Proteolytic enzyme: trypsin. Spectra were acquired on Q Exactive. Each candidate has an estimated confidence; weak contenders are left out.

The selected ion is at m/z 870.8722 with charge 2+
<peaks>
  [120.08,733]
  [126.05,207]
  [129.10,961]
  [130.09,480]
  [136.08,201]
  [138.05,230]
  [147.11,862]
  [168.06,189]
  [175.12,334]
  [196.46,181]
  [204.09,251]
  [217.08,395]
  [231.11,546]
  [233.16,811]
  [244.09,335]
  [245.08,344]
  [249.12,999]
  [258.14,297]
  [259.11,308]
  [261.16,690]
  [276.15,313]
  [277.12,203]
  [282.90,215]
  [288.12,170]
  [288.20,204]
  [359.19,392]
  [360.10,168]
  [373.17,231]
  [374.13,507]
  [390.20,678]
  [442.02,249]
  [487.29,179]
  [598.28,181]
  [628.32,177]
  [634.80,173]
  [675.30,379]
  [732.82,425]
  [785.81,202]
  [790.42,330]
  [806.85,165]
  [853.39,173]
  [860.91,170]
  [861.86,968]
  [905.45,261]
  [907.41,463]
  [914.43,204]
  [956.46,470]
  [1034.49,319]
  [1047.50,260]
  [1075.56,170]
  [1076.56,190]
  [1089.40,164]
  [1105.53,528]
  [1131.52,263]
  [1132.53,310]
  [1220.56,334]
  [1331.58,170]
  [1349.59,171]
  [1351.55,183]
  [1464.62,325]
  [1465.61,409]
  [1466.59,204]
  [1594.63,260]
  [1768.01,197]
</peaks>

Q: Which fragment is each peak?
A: 120.08 (immonium F), 129.10 (y1-18), 130.09 (y1-17), 147.11 (y1), 217.08 (internal DE-28), 244.09 (internal NE), 245.08 (internal DE), 249.12 (a2), 258.14 (y2-18), 259.11 (b2-18), 276.15 (y2), 277.12 (b2), 360.10 (internal DED), 373.17 (y3-17), 374.13 (b3-18), 390.20 (y3), 675.30 (y11(2+)), 732.82 (y12(2+)), 790.42 (y6), 861.86 (precursor-18(2+)), 905.45 (y7), 1034.49 (y8), 1089.40 (b9-18), 1105.53 (y9), 1220.56 (y10), 1331.58 (y11-18), 1349.59 (y11), 1351.55 (b11), 1464.62 (y12), 1594.63 (b13)

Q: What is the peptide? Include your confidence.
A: EFDEDAEDRMINEK (confidence 99%)

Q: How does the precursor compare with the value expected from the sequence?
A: Theoretical m/z = 870.8727, thus error = -0.6 ppm.